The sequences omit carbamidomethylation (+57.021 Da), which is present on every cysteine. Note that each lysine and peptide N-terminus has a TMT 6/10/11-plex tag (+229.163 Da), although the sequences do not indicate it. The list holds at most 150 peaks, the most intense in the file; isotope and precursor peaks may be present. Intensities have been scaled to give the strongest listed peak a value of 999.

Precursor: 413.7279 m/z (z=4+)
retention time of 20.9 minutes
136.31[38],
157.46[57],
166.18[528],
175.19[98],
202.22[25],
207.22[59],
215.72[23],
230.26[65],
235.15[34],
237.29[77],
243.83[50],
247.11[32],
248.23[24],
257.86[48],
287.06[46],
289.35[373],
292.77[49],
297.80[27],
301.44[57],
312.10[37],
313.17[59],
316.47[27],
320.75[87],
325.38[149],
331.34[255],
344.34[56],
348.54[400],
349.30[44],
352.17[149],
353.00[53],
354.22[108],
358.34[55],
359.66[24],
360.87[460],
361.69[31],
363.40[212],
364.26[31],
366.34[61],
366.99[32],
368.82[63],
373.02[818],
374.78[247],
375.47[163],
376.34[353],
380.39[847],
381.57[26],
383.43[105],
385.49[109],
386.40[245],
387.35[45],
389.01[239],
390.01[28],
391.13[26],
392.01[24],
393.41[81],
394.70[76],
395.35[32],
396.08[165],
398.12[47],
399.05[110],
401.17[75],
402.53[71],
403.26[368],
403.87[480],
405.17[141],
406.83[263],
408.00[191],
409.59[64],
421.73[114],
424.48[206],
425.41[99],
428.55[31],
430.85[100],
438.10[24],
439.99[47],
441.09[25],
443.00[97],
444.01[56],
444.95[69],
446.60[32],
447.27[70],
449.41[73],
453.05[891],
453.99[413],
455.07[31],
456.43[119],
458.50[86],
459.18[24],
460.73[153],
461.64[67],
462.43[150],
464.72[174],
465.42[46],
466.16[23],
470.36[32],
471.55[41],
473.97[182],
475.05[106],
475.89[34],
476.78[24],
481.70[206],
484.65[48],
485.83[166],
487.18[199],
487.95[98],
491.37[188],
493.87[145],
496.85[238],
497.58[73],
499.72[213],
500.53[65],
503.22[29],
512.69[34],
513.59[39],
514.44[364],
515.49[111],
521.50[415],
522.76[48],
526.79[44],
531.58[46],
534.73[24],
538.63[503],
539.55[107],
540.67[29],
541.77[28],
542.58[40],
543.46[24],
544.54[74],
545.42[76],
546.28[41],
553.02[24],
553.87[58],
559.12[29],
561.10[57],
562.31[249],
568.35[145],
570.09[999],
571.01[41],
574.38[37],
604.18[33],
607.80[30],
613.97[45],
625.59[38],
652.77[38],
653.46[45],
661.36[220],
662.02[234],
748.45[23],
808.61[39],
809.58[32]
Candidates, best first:
- GVQPHVVEMDRR (99%)
Mods: only the fixed ones
Theoretical neutral mass: 1650.8827 Da
Share of listed intensity explained: 35%
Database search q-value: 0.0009
Source protein: LIM zinc-binding domain-containing Nebulette (Nebl, Q9DC07)
Residues whose order the peaks leave open: G1-V2, M9-D10
Fragment assignments:
- y1, 175.19
- y2, 331.34
- y2^2, 166.18
- y4^2, 289.35
- y6^2, 403.26
- y7^2, 453.05
- y8^2, 521.50
- y9^2, 570.09
- y9^3, 380.39
- b2, 386.40
- b3, 514.44
- b5, 748.45
- b6^2, 424.48
- b7^2, 473.97
- b8^2, 538.63
- b10^2, 661.36
- b2 M+1, 387.35
- b3 M+1, 515.49

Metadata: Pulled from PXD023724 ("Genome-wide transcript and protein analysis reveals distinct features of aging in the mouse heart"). Species sampled: Mus musculus. Conditions of this sample: strain: Diversity Outbred; material: heart; mixed in run: 10 mice of ages 6, 12 and 18 months, both sexes. The proteins were cleaved with trypsin. Acquisition details: instrument Orbitrap Fusion, fragmentation CID. Fragments were measured at unit resolution, so match them within 0.5 m/z.